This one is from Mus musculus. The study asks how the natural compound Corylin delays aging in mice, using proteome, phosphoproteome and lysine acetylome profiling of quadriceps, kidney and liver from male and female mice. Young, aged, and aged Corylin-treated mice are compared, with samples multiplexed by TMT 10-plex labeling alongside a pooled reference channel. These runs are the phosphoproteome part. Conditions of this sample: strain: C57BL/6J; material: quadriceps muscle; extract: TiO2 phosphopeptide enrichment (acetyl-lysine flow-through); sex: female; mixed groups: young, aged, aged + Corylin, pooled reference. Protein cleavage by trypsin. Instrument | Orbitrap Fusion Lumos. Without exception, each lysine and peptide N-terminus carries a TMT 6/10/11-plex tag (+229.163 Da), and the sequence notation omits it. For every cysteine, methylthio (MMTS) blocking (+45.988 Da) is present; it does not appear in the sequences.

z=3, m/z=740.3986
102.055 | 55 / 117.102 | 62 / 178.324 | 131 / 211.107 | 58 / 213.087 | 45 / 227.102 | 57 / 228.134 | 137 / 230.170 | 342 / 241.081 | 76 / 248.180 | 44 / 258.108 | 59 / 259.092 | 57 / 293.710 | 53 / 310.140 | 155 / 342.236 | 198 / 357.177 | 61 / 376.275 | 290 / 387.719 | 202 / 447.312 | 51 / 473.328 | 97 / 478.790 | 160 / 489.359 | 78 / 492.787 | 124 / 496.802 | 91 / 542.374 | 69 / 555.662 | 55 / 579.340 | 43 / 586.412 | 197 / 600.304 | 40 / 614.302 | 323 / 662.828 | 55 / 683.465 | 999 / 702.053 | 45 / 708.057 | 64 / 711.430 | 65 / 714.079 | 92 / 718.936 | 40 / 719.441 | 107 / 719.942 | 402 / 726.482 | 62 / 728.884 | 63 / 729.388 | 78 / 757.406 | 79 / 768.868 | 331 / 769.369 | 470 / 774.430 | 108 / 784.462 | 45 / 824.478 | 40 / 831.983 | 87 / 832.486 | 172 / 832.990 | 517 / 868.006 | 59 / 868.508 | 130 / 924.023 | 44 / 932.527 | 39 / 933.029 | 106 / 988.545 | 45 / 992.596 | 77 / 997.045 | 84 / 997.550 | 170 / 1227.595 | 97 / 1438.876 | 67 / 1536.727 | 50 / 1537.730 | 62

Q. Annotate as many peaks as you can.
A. 376.275 = y1; 489.359 = y2; 586.412 = y3; 293.710 = y3++; 683.465 = y4; 342.236 = y4++; 992.596 = y7; 496.802 = y7++; 774.430 = b5; 387.719 = b5++; 492.787 = b7++; 1227.595 = b8; 614.302 = b8++; 662.828 = b9++; 1536.727 = b11; 768.868 = b11++; 757.406 = b5-NH3; 213.087 = internal DP; 310.140 = internal PPD; 230.170 = intact tag; 769.369 = b11++ isotope; 1537.730 = b11 isotope

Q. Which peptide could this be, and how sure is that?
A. TTARDPIY[+79.9663]PPDPPIK
Match probability: 0.99

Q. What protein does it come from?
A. Titin (Ttn, A2ASS6), residues 17792 to 17806.

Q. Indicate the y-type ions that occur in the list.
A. y1, y2, y3, y4 and y7.